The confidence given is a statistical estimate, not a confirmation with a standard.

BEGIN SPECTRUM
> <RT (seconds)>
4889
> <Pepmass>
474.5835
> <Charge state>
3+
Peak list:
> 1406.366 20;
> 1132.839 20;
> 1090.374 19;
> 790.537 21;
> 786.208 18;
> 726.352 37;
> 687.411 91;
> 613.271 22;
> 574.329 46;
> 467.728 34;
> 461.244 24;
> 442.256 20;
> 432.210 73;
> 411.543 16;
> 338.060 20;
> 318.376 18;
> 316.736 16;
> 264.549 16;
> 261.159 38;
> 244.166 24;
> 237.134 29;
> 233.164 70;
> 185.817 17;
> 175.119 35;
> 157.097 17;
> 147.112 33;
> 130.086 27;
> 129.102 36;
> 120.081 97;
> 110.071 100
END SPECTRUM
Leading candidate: HVDNFLHAIMPK, very strong
Mods: none
Elemental formula: C65H100N18O16S
Theoretical neutral mass: 1420.7285 Da
Precursor mass error: +0.1 ppm
Explained intensity: 59%
Bonds covered: 7 of 11
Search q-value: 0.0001
Source protein: Kynurenine 3-monooxygenase (KMO, A0A671TTI4)
Residues: 374-385
Identified fragments: imm H (110.071), imm F (120.081), y1-H2O (129.102), y1-NH3 (130.086), y1 (147.112), int(FL-CO) (233.164), b2 (237.134), y2 (244.166), int(FL) (261.159), b7²⁺ (432.210), b8²⁺ (467.728), b5 (613.271), b6 (726.352)

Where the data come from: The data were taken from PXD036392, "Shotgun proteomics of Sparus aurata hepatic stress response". The sample was taken from Sparus aurata. Sample details: material: liver; trial: overcrowding; time: 54 days. The peptides result from digestion with trypsin. Acquisition was done on Q Exactive.